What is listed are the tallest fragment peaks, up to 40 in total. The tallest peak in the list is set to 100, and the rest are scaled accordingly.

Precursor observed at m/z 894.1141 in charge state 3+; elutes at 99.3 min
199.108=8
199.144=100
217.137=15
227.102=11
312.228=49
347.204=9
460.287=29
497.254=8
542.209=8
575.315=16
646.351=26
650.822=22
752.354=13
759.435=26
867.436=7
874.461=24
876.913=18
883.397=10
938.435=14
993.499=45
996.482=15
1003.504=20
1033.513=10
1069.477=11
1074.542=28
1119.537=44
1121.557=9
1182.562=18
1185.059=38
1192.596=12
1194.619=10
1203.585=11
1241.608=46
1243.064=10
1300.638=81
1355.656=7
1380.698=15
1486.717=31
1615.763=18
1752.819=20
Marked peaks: 199.108 -> int(PE-CO), 199.144 -> b2+, 227.102 -> int(PE), 312.228 -> b3+, 347.204 -> y3+, 460.287 -> y4+, 542.209 -> int(PEAED), 575.315 -> y5+, 646.351 -> y6+, 650.822 -> y12++, 759.435 -> y7+, 874.461 -> y8+, 876.913 -> y15++, 1003.504 -> y9+, 1033.513 -> y18++, 1074.542 -> y10+, 1119.537 -> y20++, 1185.059 -> y21++, 1194.619 -> b11+, 1203.585 -> y11+, 1241.608 -> y22++, 1300.638 -> y12+, 1380.698 -> b12+, 1486.717 -> y13+, 1615.763 -> y14+, 1752.819 -> y15+
Sequence: VVLMGDTLVHEWPEAEDLADIATR (99%)
Modified residues: none
Matched intensity: 79%
Protein match: Malate dehydrogenase (Oxaloacetate-decarboxylating) (NADP(+)), Phosphate acetyltransferase (Pden_0848, A1B0B6)
Organism: Paracoccus denitrificans
Precursor neutral mass: 2679.320 Da
Order not fixed by the main ion series: G5-D6, T7-V9, A22-R24

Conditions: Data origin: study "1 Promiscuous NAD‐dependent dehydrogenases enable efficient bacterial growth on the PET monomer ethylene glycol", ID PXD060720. Biological source: Paracoccus denitrificans SD1. Sample details: material: cells. The proteins underwent trypsin digestion. Recorded with HCD fragmentation (instrument: Orbitrap Exploris 480).